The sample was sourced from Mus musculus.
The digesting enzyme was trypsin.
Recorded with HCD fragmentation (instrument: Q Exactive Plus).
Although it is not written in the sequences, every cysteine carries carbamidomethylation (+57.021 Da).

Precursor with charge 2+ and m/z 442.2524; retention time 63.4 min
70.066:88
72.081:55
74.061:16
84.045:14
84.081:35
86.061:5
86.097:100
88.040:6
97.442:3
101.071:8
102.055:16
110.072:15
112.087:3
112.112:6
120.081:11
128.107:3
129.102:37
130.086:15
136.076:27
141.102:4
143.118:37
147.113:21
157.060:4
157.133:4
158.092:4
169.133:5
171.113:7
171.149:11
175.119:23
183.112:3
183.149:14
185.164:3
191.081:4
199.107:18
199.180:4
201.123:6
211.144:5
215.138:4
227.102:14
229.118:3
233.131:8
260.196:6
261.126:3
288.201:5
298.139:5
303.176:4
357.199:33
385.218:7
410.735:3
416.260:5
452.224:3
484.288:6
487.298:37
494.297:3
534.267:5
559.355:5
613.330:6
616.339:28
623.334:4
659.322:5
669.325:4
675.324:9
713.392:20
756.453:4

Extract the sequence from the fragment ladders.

The precursor ion (m/z 442.2524, charge 2+) has a neutral mass of 882.490 Da.

With water plus a proton (19.018) as the starting point, the y ladder from the C-terminus reads:
y1 175.119: +156.101 = R
y2 303.176: +128.057 = Q
y3 416.260: +113.084 = L/I
y4 487.298: +71.038 = A
y5 616.339: +129.041 = E
y6 713.392: +97.053 = P
Step from the final y ion to the whole peptide (MH+): 170.11 = possibly A + V, or G + L/I (order not shown)

Partial sequence: <170.11>PEALQR. Each L may be isoleucine.

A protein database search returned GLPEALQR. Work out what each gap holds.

- GL: calculated 170.106, observed 170.11
The peptide's calculated mass is 882.492 Da.

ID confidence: very high, 99%
Peaks accounted for: imm. P at 70.066, imm. E-H2O at 84.045, imm. L/I at 86.097, imm. Q at 101.071, imm. E at 102.055, imm. R-NH3 at 112.087, a2 at 143.118, y1-NH3 at 158.092, b2 at 171.113, y1 at 175.119, internal-LP-CO at 183.149, internal-PE-CO at 199.107, internal-LP at 211.144, internal-PE at 227.102, internal-PEA at 298.139, y2 at 303.176, y6++ at 357.199, y3 at 416.260, y4 at 487.298, y5 at 616.339, y6 at 713.392